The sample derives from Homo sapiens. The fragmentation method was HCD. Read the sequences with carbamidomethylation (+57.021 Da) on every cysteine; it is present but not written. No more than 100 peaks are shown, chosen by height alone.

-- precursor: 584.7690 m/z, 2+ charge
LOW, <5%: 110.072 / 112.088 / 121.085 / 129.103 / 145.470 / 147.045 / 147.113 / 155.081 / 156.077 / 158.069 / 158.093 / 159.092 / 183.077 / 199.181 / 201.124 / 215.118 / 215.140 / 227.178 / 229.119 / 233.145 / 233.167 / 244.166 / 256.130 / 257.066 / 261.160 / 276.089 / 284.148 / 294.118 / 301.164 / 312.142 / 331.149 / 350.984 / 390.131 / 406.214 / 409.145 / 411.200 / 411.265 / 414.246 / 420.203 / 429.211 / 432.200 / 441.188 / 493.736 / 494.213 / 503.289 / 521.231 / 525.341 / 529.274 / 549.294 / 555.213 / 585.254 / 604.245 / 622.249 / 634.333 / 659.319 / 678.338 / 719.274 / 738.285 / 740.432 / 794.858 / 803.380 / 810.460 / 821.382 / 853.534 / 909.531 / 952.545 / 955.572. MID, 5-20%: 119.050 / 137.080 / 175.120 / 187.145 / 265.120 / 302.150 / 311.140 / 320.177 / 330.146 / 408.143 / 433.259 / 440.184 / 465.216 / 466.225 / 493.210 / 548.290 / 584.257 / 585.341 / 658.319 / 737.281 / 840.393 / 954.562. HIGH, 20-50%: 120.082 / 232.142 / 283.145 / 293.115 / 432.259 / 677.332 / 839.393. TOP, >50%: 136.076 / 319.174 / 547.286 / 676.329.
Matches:
1. (-17.03)-QAFYEDLSGR - near certain
Mods: cyclisation to pyroglutamate on the N-terminus; Calculated monoisotopic mass: 1167.5197 Da; Precursor mass error: +3.2 ppm; Explained intensity: 89%; Source protein: Protein Aster-B (GRAMD1B, Q3KR37); Protein positions: 365-374; Observed mass: 1167.523 Da; Stretches of unproven order: Q1-A2
What each peak is: [(175.120, "y1"), (232.142, "y2"), (319.174, "y3"), (432.259, "y4"), (547.286, "y5"), (676.329, "y6"), (839.393, "y7"), (420.203, "y7++"), (493.736, "y8++"), (183.077, "b2"), (330.146, "b3"), (493.210, "b4"), (622.249, "b5"), (737.281, "b6"), (158.093, "y1-NH3"), (215.118, "y2-NH3"), (301.164, "y3-H2O"), (414.246, "y4-H2O"), (529.274, "y5-H2O"), (658.319, "y6-H2O"), (821.382, "y7-H2O"), (604.245, "b5-H2O"), (719.274, "b6-H2O"), (155.081, "a2"), (302.150, "a3"), (465.216, "a4"), (201.124, "int LS"), (229.119, "int DL"), (265.120, "int YE-CO"), (283.145, "int FY-CO"), (293.115, "int YE"), (311.140, "int FY"), (390.131, "int YED-H2O"), (408.143, "int YED"), (440.184, "int FYE"), (555.213, "int FYED"), (112.088, "imm. R-NH3"), (120.082, "imm. F"), (136.076, "imm. Y"), (121.085, "imm. F 13C"), (137.080, "imm. Y 13C"), (233.145, "y2 13C"), (284.148, "int FY-CO 13C"), (294.118, "int YE 13C"), (312.142, "int FY 13C"), (320.177, "y3 13C"), (331.149, "b3 13C"), (409.145, "int YED 13C"), (433.259, "y4 13C"), (441.188, "int FYE 13C"), (494.213, "b4 13C"), (548.290, "y5 13C"), (549.294, "y5 13C2"), (659.319, "y6-H2O 13C"), (677.332, "y6 13C"), (678.338, "y6 13C2"), (738.285, "b6 13C"), (840.393, "y7 13C")]